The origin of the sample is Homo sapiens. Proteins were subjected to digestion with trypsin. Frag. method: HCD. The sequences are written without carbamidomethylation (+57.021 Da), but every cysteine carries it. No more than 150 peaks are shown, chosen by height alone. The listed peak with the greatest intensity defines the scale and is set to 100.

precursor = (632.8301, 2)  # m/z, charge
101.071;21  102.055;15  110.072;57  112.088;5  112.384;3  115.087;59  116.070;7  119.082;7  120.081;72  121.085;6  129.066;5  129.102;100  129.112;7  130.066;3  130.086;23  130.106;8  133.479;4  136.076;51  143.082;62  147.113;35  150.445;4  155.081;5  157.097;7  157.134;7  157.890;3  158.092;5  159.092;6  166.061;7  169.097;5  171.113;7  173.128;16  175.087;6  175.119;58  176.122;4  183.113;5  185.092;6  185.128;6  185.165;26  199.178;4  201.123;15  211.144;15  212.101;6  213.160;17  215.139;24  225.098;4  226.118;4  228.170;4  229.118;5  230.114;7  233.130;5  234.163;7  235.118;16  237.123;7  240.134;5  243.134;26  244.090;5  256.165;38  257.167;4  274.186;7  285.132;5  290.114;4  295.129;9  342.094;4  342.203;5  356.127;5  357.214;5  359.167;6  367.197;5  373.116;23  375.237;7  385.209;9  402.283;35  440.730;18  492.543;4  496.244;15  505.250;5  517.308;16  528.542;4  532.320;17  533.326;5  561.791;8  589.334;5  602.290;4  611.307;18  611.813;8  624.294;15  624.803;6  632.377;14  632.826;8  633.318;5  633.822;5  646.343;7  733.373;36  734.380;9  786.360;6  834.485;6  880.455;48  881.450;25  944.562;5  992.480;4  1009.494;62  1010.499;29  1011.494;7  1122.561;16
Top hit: [+43.0058]-VIEFSEDKVR (confident)
Modifications: carbamylation on the N-terminus
Chemical formula: C55H89N15O19
Mass error: -0.2 ppm
Cleavages seen: 9 of 9
Source protein: Tight junction-associated protein 1 (TJAP1, Q5JTD0)
Taxon: Homo sapiens
Stretches of unproven order: none
Assignments:
y1 +R: 175.119
y2 +V: 274.186
y3 +K: 402.283
y4 +D: 517.308
y5 +E: 646.343
y6 +S: 733.373
y6 2+: 367.197
y7 +F: 880.455
y7 2+: 440.730
y8 +E: 1009.494
y8 2+: 505.250
y9 +I: 1122.561
y9 2+: 561.791
b1 +[+43.0058]-V: 143.082
b2 +I: 256.165
b3 +E: 385.209
b8 2+: 496.244
y1-NH3: 158.092
y8-NH3: 992.480
a1: 115.087
a2: 228.170
a3: 357.214
precursor 2+: 632.826
int(IE-CO): 215.139
int(IE): 243.134
imm(E): 102.055
imm(R-NH3): 112.088
imm(F): 120.081
imm(F) M+1: 121.085
y1 M+1: 176.122
b2 M+1: 257.167
y6 M+1: 734.380
y8 M+1: 1010.499
y8 M+2: 1011.494